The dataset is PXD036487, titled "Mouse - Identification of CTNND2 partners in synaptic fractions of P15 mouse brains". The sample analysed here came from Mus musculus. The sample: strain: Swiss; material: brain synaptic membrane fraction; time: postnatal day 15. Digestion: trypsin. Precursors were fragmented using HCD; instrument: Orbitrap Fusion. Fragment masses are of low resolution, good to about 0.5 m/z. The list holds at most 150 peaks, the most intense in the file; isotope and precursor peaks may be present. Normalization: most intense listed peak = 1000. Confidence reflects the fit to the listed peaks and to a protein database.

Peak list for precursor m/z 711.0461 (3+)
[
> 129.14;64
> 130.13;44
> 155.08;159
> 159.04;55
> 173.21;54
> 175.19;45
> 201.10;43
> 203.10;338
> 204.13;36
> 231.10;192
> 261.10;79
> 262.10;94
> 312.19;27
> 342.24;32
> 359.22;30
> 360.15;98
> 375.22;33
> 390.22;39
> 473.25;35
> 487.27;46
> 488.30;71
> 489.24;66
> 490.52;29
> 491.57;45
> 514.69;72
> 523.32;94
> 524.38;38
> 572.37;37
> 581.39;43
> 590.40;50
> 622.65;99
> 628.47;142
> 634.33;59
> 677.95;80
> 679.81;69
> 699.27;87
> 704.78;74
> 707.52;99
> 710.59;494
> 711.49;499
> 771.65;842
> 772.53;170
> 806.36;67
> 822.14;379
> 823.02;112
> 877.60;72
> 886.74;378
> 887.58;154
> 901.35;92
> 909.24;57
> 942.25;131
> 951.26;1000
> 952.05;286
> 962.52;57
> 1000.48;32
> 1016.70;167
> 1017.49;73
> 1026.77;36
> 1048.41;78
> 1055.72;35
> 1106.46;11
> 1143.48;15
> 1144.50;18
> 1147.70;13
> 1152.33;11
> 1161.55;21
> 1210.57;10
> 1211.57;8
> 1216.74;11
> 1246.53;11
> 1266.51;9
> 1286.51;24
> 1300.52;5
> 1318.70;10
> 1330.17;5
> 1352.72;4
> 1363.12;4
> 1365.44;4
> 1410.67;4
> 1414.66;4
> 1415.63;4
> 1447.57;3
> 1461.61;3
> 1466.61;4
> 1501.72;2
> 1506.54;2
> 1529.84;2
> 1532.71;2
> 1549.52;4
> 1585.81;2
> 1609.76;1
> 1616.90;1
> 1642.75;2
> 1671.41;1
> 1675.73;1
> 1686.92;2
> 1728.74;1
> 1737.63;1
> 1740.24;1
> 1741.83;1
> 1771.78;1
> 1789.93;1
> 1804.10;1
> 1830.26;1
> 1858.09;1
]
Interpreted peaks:
- y(1)-H2O, 129.14
- a(2), 203.10
- b(2), 231.10
- b(3)-H2O, 342.24
- b(3), 360.15
- y(4), 487.27
- y(8)^2+, 488.30
- y(13)^3+, 514.69
- b(5)-H2O, 572.37
- b(5), 590.40
- y(10)^2+, 622.65
- b(11)^2+, 628.47
- y(17)^3+, 677.95
- y(13)^2+, 771.65
- y(14)^2+, 822.14
- y(15)-H2O^2+, 877.60
- y(15)^2+, 886.74
- y(16)-H2O^2+, 942.25
- y(16)^2+, 951.26
- b(9), 1000.48
- y(17)^2+, 1016.70
Best candidate: VMEETPSILRVPYEPSRK (firm)
Modified residues: none; Elemental formula: C94H155N25O29S; Precursor error: +1.0 ppm; Share of listed intensity explained: 52%; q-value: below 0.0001; Precursor neutral mass: 2130.116 Da